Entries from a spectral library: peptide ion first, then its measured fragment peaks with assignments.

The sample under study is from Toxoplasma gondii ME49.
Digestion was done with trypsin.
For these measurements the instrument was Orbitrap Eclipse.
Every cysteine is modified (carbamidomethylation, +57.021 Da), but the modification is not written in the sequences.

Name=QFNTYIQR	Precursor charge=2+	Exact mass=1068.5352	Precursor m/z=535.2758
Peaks
83.936 / 5% | 84.044 / 14% immonium Q-NH3 | 84.080 / 14% |
86.096 / 22% immonium L/I | 101.071 / 12% a(1) | 102.055 / 9% |
110.071 / 9% | 120.081 / 23% immonium F | 128.811 / 5% |
129.102 / 11% | 136.075 / 11% immonium Y | 143.116 / 5% |
147.112 / 6% | 175.119 / 38% y(1) | 186.090 / 5% |
230.129 / 41% | 231.113 / 46% | 248.139 / 25% a(2) |
258.123 / 17% b(2)-H2O | 259.107 / 13% b(2)-NH3 | 286.151 / 16% y(2)-NH3 |
303.177 / 38% y(2) | 328.132 / 5% | 372.165 / 6% b(3)-H2O |
373.152 / 15% b(3)-NH3 | 388.704 / 8% y(6)-H2O²⁺ | 399.234 / 6% y(3)-NH3 |
416.261 / 45% y(3) | 446.274 / 8% | 456.187 / 17% |
456.262 / 6% | 473.296 / 6% | 474.196 / 10% b(4)-NH3 |
517.757 / 13% | 526.270 / 86% precursor-H2O²⁺ | 574.237 / 6% |
575.311 / 11% | 579.325 / 55% y(4) | 592.242 / 14% |
662.356 / 6% y(5)-H2O | 680.372 / 47% y(5) | 704.350 / 7% |
776.403 / 10% y(6)-H2O | 777.389 / 10% y(6)-NH3 | 794.415 / 100% y(6) |
941.484 / 18% y(7)
//
Estimated probability: 0.99

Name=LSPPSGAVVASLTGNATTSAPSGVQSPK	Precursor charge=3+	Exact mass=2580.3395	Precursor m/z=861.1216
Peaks
120.081 / 5% | 129.102 / 11% y(1)-H2O | 136.075 / 7% |
147.112 / 6% y(1) | 159.076 / 11% internal AS | 175.119 / 9% |
185.092 / 8% internal SP | 187.071 / 6% | 201.123 / 6% b(2) |
240.134 / 6% | 244.165 / 9% y(2) | 273.118 / 6% internal TGN |
303.177 / 9% | 331.197 / 9% y(3) | 345.140 / 7% |
400.220 / 9% y(8)²⁺ | 410.206 / 6% internal PPSGA | 459.258 / 7% y(4) |
469.244 / 5% | 490.775 / 5% | 509.270 / 14% internal PPSGAV |
510.282 / 6% | 515.257 / 14% | 538.263 / 5% |
556.275 / 7% internal PSGVQS | 602.291 / 21% | 608.341 / 14% |
611.826 / 31% | 615.338 / 8% | 653.343 / 5% |
653.838 / 5% | 679.375 / 12% | 691.377 / 5% b(8)-H2O |
695.361 / 6% | 702.378 / 8% y(7) | 703.868 / 6% |
709.390 / 9% b(8) | 715.373 / 11% | 746.396 / 5% |
748.395 / 9% | 766.405 / 9% | 782.412 / 6% |
799.431 / 100% y(8) | 808.457 / 10% b(9) | 852.416 / 12% |
863.445 / 16% | 870.469 / 24% y(9) | 879.493 / 17% b(10) |
957.499 / 32% y(10) | 975.517 / 7% | 976.531 / 12% |
1058.549 / 25% y(11) | 1090.540 / 7% | 1091.556 / 14% |
1150.595 / 6% | 1159.594 / 25% y(12) | 1181.573 / 7% |
1220.594 / 8% | 1222.641 / 7% | 1230.631 / 8% y(13) |
1276.618 / 16% | 1277.622 / 59% | 1401.701 / 5% y(15) |
1433.722 / 9%
//
Estimated probability: 0.99

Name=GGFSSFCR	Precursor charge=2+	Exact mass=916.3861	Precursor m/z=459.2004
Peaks
84.044 / 5% | 84.080 / 8% | 86.096 / 31% |
101.071 / 7% | 102.055 / 6% | 110.071 / 4% |
115.049 / 3% b(2) | 115.086 / 3% | 120.080 / 100% immonium F |
129.101 / 8% | 130.086 / 5% | 143.117 / 6% |
147.112 / 7% | 157.133 / 3% | 158.092 / 4% y(1)-NH3 |
166.085 / 3% | 170.965 / 2% | 171.113 / 5% |
173.092 / 5% | 173.128 / 8% | 175.118 / 14% y(1) |
177.102 / 5% | 197.128 / 3% | 199.180 / 4% |
201.087 / 5% | 201.123 / 14% | 207.113 / 7% internal FS-CO |
215.139 / 3% | 229.117 / 2% | 235.108 / 4% internal FS |
244.165 / 5% | 262.116 / 3% b(3) | 300.158 / 3% |
313.180 / 2% | 318.123 / 5% y(2)-NH3 | 331.196 / 5% |
335.149 / 3% y(2) | 341.217 / 7% | 345.175 / 4% |
385.230 / 3% | 409.175 / 5% | 418.164 / 2% |
450.247 / 4% | 465.188 / 3% y(3)-NH3 | 482.218 / 12% y(3) |
504.279 / 3% | 508.244 / 4% | 515.280 / 4% |
547.298 / 14% | 560.313 / 7% | 569.249 / 36% y(4) |
579.280 / 6% | 620.253 / 3% | 627.343 / 4% |
638.272 / 4% y(5)-H2O | 656.281 / 68% y(5) | 666.268 / 5% |
675.356 / 3% | 684.366 / 12% | 689.351 / 7% |
717.433 / 5% | 733.400 / 4% | 769.451 / 4% |
803.352 / 4% y(6)
//
Estimated probability: 0.99

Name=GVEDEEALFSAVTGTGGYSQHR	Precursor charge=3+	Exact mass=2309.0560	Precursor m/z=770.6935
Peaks
120.080 / 16% immonium F | 129.102 / 54% a(2) | 136.075 / 6% immonium Y |
157.097 / 18% b(2) | 159.112 / 4% | 175.119 / 9% y(1) |
181.521 / 17% | 187.072 / 4% | 201.087 / 5% internal EA |
201.123 / 4% internal VT | 227.067 / 8% internal ED-H2O | 245.077 / 12% internal ED |
261.161 / 4% internal LF | 263.139 / 8% | 286.140 / 4% b(3) |
288.135 / 5% | 312.178 / 7% y(2) | 313.300 / 4% |
314.172 / 4% internal EAL | 328.781 / 4% | 356.110 / 7% internal EDE-H2O |
374.120 / 13% internal EDE | 377.217 / 5% | 445.158 / 10% internal DEEA |
456.294 / 11% | 481.728 / 5% y(9)²⁺ | 485.160 / 5% |
523.237 / 5% y(10)-H2O²⁺ | 527.266 / 7% y(4) | 532.248 / 11% y(10)²⁺ |
556.188 / 11% | 558.245 / 5% | 581.784 / 7% y(11)²⁺ |
585.213 / 6% | 589.323 / 5% | 617.305 / 7% y(12)²⁺ |
651.809 / 5% y(13)-H2O²⁺ | 660.818 / 10% y(13)²⁺ | 669.286 / 5% |
680.361 / 4% | 687.292 / 5% | 690.339 / 4% y(5) |
725.344 / 6% y(14)-H2O²⁺ | 734.354 / 21% y(14)²⁺ | 747.353 / 12% y(6) |
790.899 / 10% y(15)²⁺ | 804.378 / 37% y(7) | 826.415 / 13% y(16)²⁺ |
861.938 / 5% | 897.396 / 6% | 905.422 / 19% y(8) |
955.437 / 5% | 962.447 / 59% y(9) | 1012.974 / 6% y(19)²⁺ |
1045.490 / 11% y(10)-H2O | 1046.468 / 7% y(10)-NH3 | 1063.493 / 100% y(10) |
1068.492 / 7% b(21)²⁺ | 1077.500 / 11% y(20)²⁺ | 1162.562 / 30% y(11) |
1233.594 / 18% y(12) | 1320.633 / 36% y(13) | 1467.701 / 29% y(14) |
1580.793 / 5% y(15)
//
Estimated probability: 0.99